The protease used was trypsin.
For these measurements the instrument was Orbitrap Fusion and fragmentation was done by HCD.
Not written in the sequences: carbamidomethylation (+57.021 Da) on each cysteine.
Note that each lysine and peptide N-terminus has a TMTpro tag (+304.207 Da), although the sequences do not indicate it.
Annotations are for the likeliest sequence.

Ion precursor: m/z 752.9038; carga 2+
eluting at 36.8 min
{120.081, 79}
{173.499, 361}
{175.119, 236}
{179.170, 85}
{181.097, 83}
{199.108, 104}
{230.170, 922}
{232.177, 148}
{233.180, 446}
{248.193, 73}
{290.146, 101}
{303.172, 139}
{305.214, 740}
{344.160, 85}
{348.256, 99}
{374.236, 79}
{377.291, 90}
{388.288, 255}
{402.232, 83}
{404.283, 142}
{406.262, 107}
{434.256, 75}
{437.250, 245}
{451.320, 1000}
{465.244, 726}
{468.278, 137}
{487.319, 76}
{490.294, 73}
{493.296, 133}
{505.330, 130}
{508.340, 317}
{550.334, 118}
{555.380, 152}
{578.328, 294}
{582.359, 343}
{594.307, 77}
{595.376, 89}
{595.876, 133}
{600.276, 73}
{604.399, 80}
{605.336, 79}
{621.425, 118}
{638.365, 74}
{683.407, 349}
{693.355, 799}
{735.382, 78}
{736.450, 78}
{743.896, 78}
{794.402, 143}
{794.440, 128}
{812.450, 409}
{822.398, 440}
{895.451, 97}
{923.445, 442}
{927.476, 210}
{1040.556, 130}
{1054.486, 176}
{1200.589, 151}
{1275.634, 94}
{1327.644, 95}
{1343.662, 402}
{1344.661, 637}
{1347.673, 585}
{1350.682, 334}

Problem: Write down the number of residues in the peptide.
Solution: 7 residues in total.

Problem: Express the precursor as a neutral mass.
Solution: Applying (m/z − 1.00728) × 2 yields 1503.793 Da.

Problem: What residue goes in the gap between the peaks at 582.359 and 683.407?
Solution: The gap is 101.048, which matches threonine (T), residue mass 101.048.

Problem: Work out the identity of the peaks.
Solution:
451.320	y1
582.359	y2
683.407	y3
812.450	y4
927.476	y5
1040.556	y6
465.244	b1
578.328	b2
693.355	b3
822.398	b4
923.445	b5
1054.486	b6
794.440	y4-H2O
437.250	a1
550.334	a2
794.402	a4
895.451	a5
743.896	prec-H2O^2
305.214	tag ion

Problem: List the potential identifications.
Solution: CIDETMK
Match confidence: almost certain